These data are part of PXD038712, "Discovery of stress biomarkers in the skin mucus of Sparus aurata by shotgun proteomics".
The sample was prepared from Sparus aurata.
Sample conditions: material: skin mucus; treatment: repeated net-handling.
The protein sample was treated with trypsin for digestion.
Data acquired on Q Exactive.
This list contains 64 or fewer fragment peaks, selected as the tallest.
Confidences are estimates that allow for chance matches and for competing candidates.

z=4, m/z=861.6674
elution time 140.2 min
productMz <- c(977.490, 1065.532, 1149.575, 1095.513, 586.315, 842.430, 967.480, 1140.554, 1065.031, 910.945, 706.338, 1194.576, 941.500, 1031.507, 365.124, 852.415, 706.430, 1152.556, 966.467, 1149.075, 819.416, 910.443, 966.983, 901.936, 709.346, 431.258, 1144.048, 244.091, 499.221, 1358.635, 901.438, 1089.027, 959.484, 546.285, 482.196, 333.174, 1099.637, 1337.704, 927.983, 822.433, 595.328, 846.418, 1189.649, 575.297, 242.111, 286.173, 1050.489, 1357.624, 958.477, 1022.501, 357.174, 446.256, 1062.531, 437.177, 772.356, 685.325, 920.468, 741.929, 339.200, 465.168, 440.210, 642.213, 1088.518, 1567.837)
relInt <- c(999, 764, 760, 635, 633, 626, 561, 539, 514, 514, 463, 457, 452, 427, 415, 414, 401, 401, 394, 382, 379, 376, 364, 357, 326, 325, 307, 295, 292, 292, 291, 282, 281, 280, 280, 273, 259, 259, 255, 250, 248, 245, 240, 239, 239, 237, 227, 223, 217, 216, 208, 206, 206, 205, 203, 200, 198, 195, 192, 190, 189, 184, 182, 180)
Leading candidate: ENLLDEHGSIALRQDQIENQYGTLMELGEK
Confidence: strong, 90%
Mods: none
Formula: C146H235N41O53S
Calculated mass: 3442.6675 Da
Precursor mass error: -7.8 ppm
Share of listed intensity explained: 40%
Bonds covered: 15 of 29
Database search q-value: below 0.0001
Protein match: Spectrin alpha chain, non-erythrocytic 1 (SPTAN1, A0A671Y1M2)
Residues: 1033-1062
Organism: Sparus aurata
Observed mass: 3442.640 Da
Order not shown by the fragments: E1-N2, L4-D15, G28-K30
What each peak is: y9 = 977.490; b17 2+ isotope = 967.480; y10 = 1140.554; b16 2+ isotope = 910.945; y6 = 706.338; b18 2+ = 1031.507; b20 2+ = 1152.556; y7 = 819.416; b16 2+ = 910.443; b17 2+ = 966.983; b16-NH3 2+ = 901.936; b20-NH3 2+ = 1144.048; b2 = 244.091; b16-H2O 2+ = 901.438; b19 2+ isotope = 1089.027; y9-H2O = 959.484; y3 = 333.174; b15 2+ = 846.418; y5 = 575.297; b17-NH3 2+ = 958.477; b18-H2O 2+ = 1022.501; b3 = 357.174; y4 = 446.256; y8 = 920.468; b19 2+ = 1088.518